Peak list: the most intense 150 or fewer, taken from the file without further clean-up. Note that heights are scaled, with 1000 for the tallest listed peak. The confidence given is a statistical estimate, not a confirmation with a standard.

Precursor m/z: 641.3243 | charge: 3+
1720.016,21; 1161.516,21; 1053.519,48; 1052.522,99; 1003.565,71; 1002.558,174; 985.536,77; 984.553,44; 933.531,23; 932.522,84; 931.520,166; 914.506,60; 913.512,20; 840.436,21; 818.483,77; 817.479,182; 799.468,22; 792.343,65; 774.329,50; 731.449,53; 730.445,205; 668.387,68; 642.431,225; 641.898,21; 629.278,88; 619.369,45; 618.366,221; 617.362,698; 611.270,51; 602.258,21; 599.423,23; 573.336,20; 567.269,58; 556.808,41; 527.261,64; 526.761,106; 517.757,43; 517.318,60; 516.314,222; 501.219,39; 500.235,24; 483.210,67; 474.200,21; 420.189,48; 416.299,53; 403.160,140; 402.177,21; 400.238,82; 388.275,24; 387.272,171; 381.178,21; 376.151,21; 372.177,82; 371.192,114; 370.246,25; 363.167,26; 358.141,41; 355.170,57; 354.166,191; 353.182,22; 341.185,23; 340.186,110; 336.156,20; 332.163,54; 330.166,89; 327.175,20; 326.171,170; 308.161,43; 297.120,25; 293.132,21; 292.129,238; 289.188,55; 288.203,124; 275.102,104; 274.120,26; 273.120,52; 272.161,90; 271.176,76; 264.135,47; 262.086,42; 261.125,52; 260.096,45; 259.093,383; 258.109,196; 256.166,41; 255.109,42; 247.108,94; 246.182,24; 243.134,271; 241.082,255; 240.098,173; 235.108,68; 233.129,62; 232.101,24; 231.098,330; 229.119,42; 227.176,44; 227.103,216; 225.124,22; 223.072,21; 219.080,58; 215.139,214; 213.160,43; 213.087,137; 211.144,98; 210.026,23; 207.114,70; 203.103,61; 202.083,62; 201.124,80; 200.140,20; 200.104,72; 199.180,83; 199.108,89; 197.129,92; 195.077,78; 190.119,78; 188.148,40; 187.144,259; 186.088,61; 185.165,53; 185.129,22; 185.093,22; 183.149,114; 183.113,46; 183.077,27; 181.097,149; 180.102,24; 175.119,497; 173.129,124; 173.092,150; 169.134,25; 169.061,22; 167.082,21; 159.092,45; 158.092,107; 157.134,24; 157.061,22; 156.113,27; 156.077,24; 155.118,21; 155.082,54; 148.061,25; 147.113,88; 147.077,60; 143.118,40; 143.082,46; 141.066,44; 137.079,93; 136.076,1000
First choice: EEIEQYQANSLTEVLR - confident, 99%
Calculated monoisotopic mass: 1920.9429 Da | Explained intensity: 66% | Cleavages seen: 14 of 15 | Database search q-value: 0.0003 | Measured neutral mass: 1920.951 Da | Residues whose order the peaks leave open: none
What each peak is: 175.119: y_1; 288.203: y_2; 387.272: y_3; 516.314: y_4; 617.362: y_5; 730.445: y_6; 817.479: y_7; 931.520: y_8; 1002.558: y_9; 259.093: b_2; 372.177: b_3; 501.219: b_4; 629.278: b_5; 792.343: b_6; 158.092: y_1-17; 271.176: y_2-17; 370.246: y_3-17; 799.468: y_7-18; 400.238: y_7-18^2; 913.512: y_8-18; 984.553: y_9-18; 985.536: y_9-17; 556.808: y_10-18^2; 241.082: b_2-18; 354.166: b_3-18; 483.210: b_4-18; 611.270: b_5-18; 774.329: b_6-18; 231.098: a_2; 173.129: int SL-28; 183.113: int SL-18; 185.165: int VL-28; 186.088: int AN; 187.144: int LT-28; 197.129: int LT-18; 200.104: int QA; 201.124: int SL; 202.083: int NS; 213.160: int VL; 215.139: int LT; 225.124: int EI-18; 229.119: int EV; 240.098: int EQ-18; 243.134: int EI; 255.109: int ANS-18; 258.109: int EQ; 264.135: int QY-28; 273.120: int ANS; 292.129: int QY; 330.166: int TEV; 353.182: int IEQ-18; 363.167: int YQA; 371.192: int IEQ; 420.189: int QYQ; 500.235: int EIEQ; 136.076: imm Y; 137.079: imm Y M+1; 188.148: int LT-28 M+1; 232.101: a_2 M+1; 260.096: b_2 M+1; 293.132: int QY M+1; 355.170: b_3-18 M+1; 388.275: y_3 M+1; 517.318: y_4 M+1; 618.366: y_5 M+1; 619.369: y_5 M+2; 731.449: y_6 M+1; 818.483: y_7 M+1; 932.522: y_8 M+1; 933.531: y_8 M+2; 1003.565: y_9 M+1

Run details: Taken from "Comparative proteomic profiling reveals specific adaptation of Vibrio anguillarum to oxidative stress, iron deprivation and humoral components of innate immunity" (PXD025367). The biological material was derived from Vibrio anguillarum. Peptides were produced with trypsin as the protease. How were the spectra acquired? On Q Exactive, using HCD.